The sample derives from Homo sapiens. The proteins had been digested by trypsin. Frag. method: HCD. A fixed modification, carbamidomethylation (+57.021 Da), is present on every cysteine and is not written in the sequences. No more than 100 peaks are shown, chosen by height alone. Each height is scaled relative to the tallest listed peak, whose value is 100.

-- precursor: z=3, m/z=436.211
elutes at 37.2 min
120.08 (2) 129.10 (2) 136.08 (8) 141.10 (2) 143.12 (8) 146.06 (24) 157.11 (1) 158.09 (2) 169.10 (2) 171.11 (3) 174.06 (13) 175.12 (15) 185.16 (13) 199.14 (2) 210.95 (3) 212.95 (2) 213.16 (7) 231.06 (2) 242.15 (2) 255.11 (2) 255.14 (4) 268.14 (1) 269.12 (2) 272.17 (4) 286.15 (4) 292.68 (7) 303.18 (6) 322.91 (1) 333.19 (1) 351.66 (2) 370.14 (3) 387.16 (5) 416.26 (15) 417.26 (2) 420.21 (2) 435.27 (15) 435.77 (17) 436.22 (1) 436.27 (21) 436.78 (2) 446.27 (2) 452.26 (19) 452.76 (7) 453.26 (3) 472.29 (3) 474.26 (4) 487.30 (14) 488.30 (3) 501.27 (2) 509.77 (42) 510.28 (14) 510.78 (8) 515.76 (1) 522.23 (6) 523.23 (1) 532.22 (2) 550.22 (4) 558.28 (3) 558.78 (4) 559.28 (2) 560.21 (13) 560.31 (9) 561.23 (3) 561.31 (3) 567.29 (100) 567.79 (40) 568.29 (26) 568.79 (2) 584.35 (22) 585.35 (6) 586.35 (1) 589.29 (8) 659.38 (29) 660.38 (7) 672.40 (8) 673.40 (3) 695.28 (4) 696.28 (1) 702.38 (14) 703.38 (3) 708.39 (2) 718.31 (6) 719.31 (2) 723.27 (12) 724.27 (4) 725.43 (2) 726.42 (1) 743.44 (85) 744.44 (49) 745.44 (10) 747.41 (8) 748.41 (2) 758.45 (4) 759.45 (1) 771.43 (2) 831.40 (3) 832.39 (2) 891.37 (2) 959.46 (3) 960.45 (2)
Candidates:
* (ac)-MDDRYPALQR, probability 99%
Monoisotopic mass: 1305.6136 Da | Bond coverage: 9 of 9 | Protein: MORC family CW-type zinc finger protein 1 (MORC1, Q86VD1) | Protein's organism: Homo sapiens | Observed mass: 1305.611 Da | Order not fixed by the main ion series: none
Marked peaks:
- Y immonium, 136.08
- internal PA-CO, 141.10
- a1, 146.06
- y1-H2O, 157.11
- y1-NH3, 158.09
- internal PA, 169.10
- b1, 174.06
- y1, 175.12
- internal DD, 231.06
- internal LQ, 242.15
- y2-NH3, 286.15
- y5++, 292.68
- y2, 303.18
- internal DDR, 387.16
- y3, 416.26
- y3 isotope, 417.26
- y7++, 452.26
- y7++ isotope, 452.76
- y7++ 2nd isotope, 453.26
- y4, 487.30
- y4 isotope, 488.30
- y8++, 509.77
- y8++ isotope, 510.28
- y8++ 2nd isotope, 510.78
- a4, 532.22
- internal DDRY, 550.22
- y9-H2O++, 558.28
- b4, 560.21
- y9++, 567.29
- y9++ isotope, 567.79
- y9++ 2nd isotope, 568.29
- y9++ 3rd isotope, 568.79
- y5, 584.35
- y5 isotope, 585.35
- a5, 695.28
- a5 isotope, 696.28
- b5, 723.27
- b5 isotope, 724.27
- y6, 747.41
- y6 isotope, 748.41
- b7, 891.37